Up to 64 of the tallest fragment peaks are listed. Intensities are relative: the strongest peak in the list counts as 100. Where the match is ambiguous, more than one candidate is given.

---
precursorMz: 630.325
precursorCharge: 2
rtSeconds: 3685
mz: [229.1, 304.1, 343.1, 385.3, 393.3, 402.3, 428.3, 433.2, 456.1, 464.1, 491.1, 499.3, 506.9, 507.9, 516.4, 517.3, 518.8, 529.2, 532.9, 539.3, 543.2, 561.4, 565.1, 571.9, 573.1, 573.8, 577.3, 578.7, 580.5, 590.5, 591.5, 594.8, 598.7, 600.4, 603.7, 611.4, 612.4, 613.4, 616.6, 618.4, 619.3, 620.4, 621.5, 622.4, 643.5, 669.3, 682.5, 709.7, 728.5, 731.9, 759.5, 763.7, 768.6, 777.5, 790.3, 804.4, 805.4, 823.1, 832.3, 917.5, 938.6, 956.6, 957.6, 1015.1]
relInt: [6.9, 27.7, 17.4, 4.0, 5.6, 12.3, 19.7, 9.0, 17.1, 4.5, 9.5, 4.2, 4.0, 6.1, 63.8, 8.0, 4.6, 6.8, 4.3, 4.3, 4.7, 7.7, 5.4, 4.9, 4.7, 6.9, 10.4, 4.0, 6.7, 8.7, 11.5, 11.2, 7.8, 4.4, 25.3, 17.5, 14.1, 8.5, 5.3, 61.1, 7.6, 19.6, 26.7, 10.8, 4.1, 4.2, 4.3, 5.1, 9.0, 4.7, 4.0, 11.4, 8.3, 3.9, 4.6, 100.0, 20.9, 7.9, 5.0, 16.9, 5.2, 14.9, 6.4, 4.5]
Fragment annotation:
mz,ion
304.1,y2
433.2,y3
561.4,y4
618.4,y5
804.4,y6
917.5,y7
516.4,y8^2+
573.8,y9^2+
229.1,b2
343.1,b3
456.1,b4
956.6,b8
600.4,y5-18
938.6,b8-18
428.3,a4
621.5,prec-18^2+
619.3,y5 isotope
805.4,y6 isotope
957.6,b8 isotope
Candidates:
1. LDNIWGKEER	99%
Molecular formula: C55H86N16O18
Explained intensity: 56%
Bond coverage: 8 of 9
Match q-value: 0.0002
Measured neutral mass: 1258.635 Da
Residues whose order the peaks leave open: E9-R10

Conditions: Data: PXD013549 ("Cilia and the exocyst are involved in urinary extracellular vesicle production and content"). The sample was taken from Canis lupus familiaris. EVs from conditioned medium isolated by differential ultracentrifugation (143,000 x g); reduced, alkylated, trypsin-digested with deoxycholate, Strata-X cleanup; nano-LC C18 5–50% acetonitrile gradient on Orbitrap Elite. The sample: strain: MDCK; material: extracellular vesicles from conditioned medium; medium: MEM with 5% exosome-depleted FBS; extract: ultracentrifugation pellet, tryptic digest. The digest was prepared with trypsin. Tandem mass spectra were obtained on LTQ Orbitrap Elite. Expect fragment mass errors of up to 0.5 m/z.